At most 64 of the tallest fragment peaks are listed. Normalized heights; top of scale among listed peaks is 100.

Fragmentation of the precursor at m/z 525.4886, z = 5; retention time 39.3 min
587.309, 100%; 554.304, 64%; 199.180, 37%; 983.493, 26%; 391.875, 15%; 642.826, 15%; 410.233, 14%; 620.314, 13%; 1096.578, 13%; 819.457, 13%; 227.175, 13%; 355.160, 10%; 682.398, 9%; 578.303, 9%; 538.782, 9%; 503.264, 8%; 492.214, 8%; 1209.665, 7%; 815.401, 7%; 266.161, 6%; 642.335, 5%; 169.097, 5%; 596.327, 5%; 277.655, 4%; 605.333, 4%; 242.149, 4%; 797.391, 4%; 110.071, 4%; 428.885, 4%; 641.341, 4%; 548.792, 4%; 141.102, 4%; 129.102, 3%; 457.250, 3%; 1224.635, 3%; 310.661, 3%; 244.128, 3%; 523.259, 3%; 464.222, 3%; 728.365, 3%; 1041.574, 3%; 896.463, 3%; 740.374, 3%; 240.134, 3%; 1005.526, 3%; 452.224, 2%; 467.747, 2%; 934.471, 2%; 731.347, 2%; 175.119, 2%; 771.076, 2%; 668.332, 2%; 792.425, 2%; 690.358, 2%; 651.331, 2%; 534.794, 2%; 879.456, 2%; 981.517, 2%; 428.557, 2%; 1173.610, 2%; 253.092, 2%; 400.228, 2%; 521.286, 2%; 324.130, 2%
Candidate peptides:
- LLSGVLFHSSPALQPAADHKPGPGAR | confident
Calculated mass: 2622.4031 Da; Intensity explained: 78%; Backbone bonds with an ion: 14 of 25; From protein: Mannosyl-oligosaccharide 1,2-alpha-mannosidase IA (MAN1A1, P33908); Protein positions: 68-93; Order not fixed by the main ion series: S3-S10, P11-A12, P23-A25
Assignments:
| m/z | ion |
|---|---|
| 110.071 | H immonium |
| 141.102 | internal PA-CO |
| 169.097 | internal PA |
| 175.119 | y1 |
| 199.180 | a2 |
| 227.175 | b2 |
| 240.134 | internal PAA |
| 242.149 | internal LQ |
| 244.128 | internal SGV |
| 253.092 | internal DH |
| 266.161 | internal HK |
| 277.655 | y6²⁺ |
| 324.130 | internal ADH |
| 355.160 | internal PAAD |
| 391.875 | y12³⁺ |
| 400.228 | y4 |
| 410.233 | y8²⁺ |
| 452.224 | internal ADHK |
| 457.250 | y5 |
| 467.747 | y9²⁺ |
| 503.264 | y10²⁺ |
| 521.286 | b10²⁺ |
| 538.782 | y11²⁺ |
| 554.304 | y6 |
| 578.303 | y12-H2O²⁺ |
| 587.309 | y12²⁺ |
| 596.327 | b12-H2O²⁺ |
| 605.333 | b12²⁺ |
| 620.314 | internal PAADHK |
| 642.335 | y13-H2O²⁺ |
| 642.826 | y13-NH3²⁺ |
| 651.331 | y13²⁺ |
| 682.398 | y7 |
| 819.457 | y8 |
| 1005.526 | y10 |
| 1041.574 | b10 |
| 1173.610 | y12 |
| 1209.665 | b12 |

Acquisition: The biological source of the sample is Homo sapiens. Digested with trypsin. Ion dissociation was performed by HCD.